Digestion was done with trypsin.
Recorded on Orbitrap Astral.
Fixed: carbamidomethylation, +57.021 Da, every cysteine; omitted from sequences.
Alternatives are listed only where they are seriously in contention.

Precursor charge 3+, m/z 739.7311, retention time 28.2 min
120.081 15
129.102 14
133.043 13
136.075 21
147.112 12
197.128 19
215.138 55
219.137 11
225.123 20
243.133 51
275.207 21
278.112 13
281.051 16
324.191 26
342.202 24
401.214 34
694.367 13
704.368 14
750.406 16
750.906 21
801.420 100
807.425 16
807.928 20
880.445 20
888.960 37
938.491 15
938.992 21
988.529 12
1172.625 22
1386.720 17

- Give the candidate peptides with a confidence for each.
  ELVVYNLDVEQVQQAVDKK
Estimated confidence: 0.99

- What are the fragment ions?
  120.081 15 ?
129.102 14 y1-H2O
133.043 13 ?
136.075 21 imm. Y
147.112 12 y1
197.128 19 ?
215.138 55 a2
219.137 11 ?
225.123 20 b2-H2O
243.133 51 b2
275.207 21 y2
278.112 13 YN internal
281.051 16 ?
324.191 26 b3-H2O
342.202 24 b3
401.214 34 ?
694.367 13 ?
704.368 14 ?
750.406 16 y13++
750.906 21 y13++ isotope
801.420 100 ?
807.425 16 y14++
807.928 20 y14++ isotope
880.445 20 y15-NH3++
888.960 37 y15++
938.491 15 y16++
938.992 21 y16++ isotope
988.529 12 ?
1172.625 22 y10
1386.720 17 y12

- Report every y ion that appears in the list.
  y1, y2, y10, y12, y13, y14, y15 and y16.

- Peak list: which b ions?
  b2 and b3.

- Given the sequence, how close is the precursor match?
  The m/z should be 739.7302 in theory, so the error is +1.2 ppm.

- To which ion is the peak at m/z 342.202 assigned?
  The ion b3 accounts for m/z 342.202: the first 3 residues (ELV), charge 1+.